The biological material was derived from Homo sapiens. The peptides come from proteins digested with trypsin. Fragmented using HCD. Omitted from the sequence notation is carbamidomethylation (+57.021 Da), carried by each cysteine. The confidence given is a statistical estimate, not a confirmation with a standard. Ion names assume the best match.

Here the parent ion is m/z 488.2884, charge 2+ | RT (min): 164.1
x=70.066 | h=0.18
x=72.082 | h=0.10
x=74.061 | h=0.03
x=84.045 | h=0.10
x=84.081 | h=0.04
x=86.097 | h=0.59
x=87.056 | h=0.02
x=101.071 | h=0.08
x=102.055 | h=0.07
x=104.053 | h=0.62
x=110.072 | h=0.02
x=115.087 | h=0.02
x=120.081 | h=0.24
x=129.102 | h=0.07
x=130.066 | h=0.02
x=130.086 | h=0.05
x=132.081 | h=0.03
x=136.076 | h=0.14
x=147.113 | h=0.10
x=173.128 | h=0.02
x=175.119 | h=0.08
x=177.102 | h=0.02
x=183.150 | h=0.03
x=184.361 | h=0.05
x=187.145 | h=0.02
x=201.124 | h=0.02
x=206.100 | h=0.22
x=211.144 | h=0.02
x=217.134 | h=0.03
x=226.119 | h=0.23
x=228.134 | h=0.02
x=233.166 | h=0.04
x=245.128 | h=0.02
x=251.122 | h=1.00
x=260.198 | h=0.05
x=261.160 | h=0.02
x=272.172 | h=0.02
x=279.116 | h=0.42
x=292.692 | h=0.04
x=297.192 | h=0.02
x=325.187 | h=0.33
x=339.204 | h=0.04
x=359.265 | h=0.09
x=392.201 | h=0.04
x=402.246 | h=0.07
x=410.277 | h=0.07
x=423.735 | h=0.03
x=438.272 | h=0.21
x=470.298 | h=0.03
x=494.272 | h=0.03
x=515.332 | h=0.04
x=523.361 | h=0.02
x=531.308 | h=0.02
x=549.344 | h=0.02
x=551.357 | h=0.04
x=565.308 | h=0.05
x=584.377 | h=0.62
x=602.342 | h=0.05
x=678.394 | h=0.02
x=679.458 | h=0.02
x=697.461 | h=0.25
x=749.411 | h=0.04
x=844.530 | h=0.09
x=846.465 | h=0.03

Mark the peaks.
y1 147.113, y2 260.198, y3 359.265, y5 584.377, y5^2 292.692, y6 697.461, y7 844.530, b2 279.116, b3 392.201, y1-18 129.102, y1-17 130.086, y4-17 470.298, a2 251.122, LP-28 internal 183.150, LP internal 211.144, PQ internal 226.119, QV internal 228.134, FL-28 internal 233.166, FL internal 261.160, PQV internal 325.187, LPQ internal 339.204, LPQV internal 438.272, P immonium 70.066, V immonium 72.082, Q-17 immonium 84.045, K-17 immonium 84.081, L/I immonium 86.097, Q immonium 101.071, M immonium 104.053, F immonium 120.081

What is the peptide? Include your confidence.
1) MFLPQVIK	99%

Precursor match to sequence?
Referenced to the computed m/z of 488.2884, the error is -0.1 ppm.

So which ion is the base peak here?
m/z: 251.122 | Ion: a2 | Description: the first 2 residues (MF), charge 1+, minus CO